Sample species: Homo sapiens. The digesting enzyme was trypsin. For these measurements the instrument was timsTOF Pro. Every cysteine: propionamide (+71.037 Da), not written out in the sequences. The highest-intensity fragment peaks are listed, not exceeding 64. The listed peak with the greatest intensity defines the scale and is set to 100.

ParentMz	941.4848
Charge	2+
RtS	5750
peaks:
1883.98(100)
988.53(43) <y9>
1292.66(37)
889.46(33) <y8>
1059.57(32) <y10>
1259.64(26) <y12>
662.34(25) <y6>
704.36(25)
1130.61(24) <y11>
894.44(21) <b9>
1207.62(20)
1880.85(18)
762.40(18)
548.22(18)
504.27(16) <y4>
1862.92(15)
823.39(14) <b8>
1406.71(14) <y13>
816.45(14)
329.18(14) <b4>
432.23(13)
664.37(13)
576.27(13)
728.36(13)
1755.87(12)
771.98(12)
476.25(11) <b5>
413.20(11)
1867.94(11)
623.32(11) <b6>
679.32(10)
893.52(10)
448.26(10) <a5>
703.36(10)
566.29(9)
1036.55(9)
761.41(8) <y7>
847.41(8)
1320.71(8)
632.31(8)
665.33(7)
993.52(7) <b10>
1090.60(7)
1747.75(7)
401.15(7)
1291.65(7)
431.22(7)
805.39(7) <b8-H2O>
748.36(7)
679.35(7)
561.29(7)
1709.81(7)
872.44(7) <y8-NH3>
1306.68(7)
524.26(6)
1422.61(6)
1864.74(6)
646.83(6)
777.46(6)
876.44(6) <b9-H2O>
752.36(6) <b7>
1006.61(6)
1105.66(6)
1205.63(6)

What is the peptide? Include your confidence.
TGVAFFEAAVQVGTEDLK - 99%

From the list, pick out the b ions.
b4, b5, b6, b7, b8, b9 and b10.